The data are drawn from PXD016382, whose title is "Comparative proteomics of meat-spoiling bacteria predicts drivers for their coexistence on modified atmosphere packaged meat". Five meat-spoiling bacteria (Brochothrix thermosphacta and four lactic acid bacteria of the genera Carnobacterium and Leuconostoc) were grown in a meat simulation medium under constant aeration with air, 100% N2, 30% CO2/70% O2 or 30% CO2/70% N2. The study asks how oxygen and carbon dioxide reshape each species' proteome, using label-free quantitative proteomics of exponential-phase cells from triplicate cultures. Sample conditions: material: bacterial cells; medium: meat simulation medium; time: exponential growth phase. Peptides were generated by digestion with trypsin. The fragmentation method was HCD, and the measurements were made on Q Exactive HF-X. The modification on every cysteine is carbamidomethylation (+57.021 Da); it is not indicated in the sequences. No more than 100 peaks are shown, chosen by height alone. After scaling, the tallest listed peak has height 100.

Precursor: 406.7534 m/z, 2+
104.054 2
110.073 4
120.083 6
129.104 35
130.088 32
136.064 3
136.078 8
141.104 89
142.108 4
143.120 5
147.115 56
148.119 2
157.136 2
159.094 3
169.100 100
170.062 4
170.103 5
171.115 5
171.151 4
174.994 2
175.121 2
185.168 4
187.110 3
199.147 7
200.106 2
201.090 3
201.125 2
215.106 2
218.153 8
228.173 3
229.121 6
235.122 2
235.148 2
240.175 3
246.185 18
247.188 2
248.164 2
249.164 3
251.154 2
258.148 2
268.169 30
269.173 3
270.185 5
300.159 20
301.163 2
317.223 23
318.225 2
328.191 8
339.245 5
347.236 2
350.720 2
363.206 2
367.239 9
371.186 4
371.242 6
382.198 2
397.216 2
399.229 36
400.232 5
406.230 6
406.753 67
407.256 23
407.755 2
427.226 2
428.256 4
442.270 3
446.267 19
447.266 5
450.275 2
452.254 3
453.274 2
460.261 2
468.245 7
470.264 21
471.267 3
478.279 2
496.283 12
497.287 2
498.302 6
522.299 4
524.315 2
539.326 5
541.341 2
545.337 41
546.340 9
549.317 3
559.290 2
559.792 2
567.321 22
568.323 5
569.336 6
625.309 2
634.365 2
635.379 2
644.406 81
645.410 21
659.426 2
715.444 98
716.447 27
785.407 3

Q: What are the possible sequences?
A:
* PAVVEAVK | 99%

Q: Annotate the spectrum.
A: 147.115 is y(1) +K, 246.185 is y(2) +V, 317.223 is y(3) +A, 446.267 is y(4) +E, 545.337 is y(5) +V, 644.406 is y(6) +V, 715.444 is y(7) +A, 169.100 is b(2) +PA, 268.169 is b(3) +V, 367.239 is b(4) +V, 496.283 is b(5) +E, 567.321 is b(6) +A, 129.104 is y(1)-H2O, 130.088 is y(1)-NH3, 228.173 is y(2)-H2O, 428.256 is y(4)-H2O, 141.104 is a(2), 240.175 is a(3), 339.245 is a(4), 539.326 is a(6), 406.753 is precursor^2+, 143.120 is int AV-CO, 171.115 is int AV, 171.151 is int VV-CO, 199.147 is int VV, 201.090 is int EA, 201.125 is int VE-CO, 229.121 is int VE, 270.185 is int AVV, 300.159 is int VEA, 328.191 is int VVE, 399.229 is int AVVE, 142.108 is a(2) 13C, 148.119 is y(1) 13C, 170.103 is b(2) 13C, 247.188 is y(2) 13C, 269.173 is b(3) 13C, 301.163 is int VEA 13C, 318.225 is y(3) 13C, 400.232 is int AVVE 13C, 407.256 is precursor^2+ 13C, 407.755 is precursor^2+ 13C2, 447.266 is y(4) 13C, 497.287 is b(5) 13C, 546.340 is y(5) 13C, 568.323 is b(6) 13C, 645.410 is y(6) 13C, 716.447 is y(7) 13C

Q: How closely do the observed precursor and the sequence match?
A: By calculation the m/z is 406.7475, which means an error of +14.6 ppm.

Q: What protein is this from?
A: Chaperone protein DnaK (dnaK, A0AAW8R8X6, Carnobacterium divergens), residues 318 to 325; number of other genes with the same peptide: 1.

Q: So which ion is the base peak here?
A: m/z 169.100 is assigned as b(2), that is, the first 2 residues (PA), charge 1+.